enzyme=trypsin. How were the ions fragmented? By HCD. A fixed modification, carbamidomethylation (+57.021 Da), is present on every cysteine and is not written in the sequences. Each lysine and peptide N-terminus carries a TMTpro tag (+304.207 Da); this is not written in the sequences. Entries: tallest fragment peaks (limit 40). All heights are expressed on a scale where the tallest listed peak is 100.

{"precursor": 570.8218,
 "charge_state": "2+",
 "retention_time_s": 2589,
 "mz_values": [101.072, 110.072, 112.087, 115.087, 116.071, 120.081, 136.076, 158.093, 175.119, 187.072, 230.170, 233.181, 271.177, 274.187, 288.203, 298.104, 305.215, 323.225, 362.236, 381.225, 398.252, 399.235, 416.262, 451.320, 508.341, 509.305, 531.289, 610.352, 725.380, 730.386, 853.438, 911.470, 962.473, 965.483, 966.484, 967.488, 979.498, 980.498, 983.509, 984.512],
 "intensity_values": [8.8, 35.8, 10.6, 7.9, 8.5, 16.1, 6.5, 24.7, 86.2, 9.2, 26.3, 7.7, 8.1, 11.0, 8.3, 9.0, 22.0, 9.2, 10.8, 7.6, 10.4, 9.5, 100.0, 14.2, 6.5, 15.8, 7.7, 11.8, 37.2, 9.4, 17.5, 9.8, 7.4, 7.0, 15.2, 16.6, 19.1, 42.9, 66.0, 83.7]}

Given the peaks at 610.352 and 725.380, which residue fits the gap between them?
For a gap of 115.028, the match is aspartate (D), with residue mass 115.027.

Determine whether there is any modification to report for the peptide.
Negative.

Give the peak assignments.
mz,ion
101.072,imm Q
112.087,imm R-NH3
120.081,imm F
158.093,y1-NH3
175.119,y1
271.177,y2-NH3
288.203,y2
305.215,cleaved tag
362.236,b1
398.252,y3-H2O
399.235,y3-NH3
416.262,y3
509.305,b2
531.289,y4
610.352,b3
725.380,b4
853.438,b5

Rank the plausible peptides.
GFTDQLR
Confidence: 99%
Alternative assignments: none close

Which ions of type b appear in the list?
b1, b2, b3, b4 and b5.